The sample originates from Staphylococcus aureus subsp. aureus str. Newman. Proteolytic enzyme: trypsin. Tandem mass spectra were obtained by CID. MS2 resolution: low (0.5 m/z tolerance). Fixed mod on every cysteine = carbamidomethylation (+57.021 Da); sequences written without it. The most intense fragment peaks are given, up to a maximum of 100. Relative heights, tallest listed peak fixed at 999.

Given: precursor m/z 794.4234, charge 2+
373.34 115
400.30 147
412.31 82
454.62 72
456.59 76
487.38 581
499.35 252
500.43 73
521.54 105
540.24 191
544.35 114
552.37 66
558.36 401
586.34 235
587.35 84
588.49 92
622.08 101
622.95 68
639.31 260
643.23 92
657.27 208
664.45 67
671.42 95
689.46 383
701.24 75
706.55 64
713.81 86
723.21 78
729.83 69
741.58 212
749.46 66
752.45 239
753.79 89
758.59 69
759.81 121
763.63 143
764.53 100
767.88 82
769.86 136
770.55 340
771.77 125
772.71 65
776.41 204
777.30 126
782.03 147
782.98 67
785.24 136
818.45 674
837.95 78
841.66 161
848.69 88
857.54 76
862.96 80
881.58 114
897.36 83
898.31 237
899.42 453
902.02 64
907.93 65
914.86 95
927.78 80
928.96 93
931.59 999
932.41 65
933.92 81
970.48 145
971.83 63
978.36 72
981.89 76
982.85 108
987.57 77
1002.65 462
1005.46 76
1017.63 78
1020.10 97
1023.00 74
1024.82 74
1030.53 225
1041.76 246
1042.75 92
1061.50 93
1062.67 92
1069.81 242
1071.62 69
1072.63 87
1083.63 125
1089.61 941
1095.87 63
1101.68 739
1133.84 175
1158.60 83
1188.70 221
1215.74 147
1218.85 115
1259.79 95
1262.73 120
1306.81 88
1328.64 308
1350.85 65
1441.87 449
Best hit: GAEAAVSAIEMANLLK (0.99)
Modified residues: none; Elemental formula: C68H118N18O23S; Matched intensity: 56%; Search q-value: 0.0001; Protein match: 6,7-dimethyl-8-ribityllumazine synthase (ribH, A6QHU9); Residues: 135-150; Neutral mass: 1586.832 Da
Peak assignments: y8+ at 931.59, y10+ at 1089.61, b12+ at 1101.68, y7+ at 818.45, y4+ at 487.38, y9+ at 1002.65, b10+ at 899.42, b15+ at 1441.87, y5+ at 558.36, y6+ at 689.46, b9+ at 770.55, b14+ at 1328.64, b8-H2O+ at 639.31, b6+ at 499.35, b9-H2O+ at 752.45, b7+ at 586.34, b11+ at 1030.53, y11+ at 1188.70, b5+ at 400.30, b13+ at 1215.74, b12-H2O+ at 1083.63, y3+ at 373.34, b10-H2O+ at 881.58, y6-H2O+ at 671.42, y12+ at 1259.79, y10-NH3+ at 1072.63, b7+ 13C at 587.35, b6+ 13C at 500.43, y10-H2O+ at 1071.62, y8+ 13C at 932.41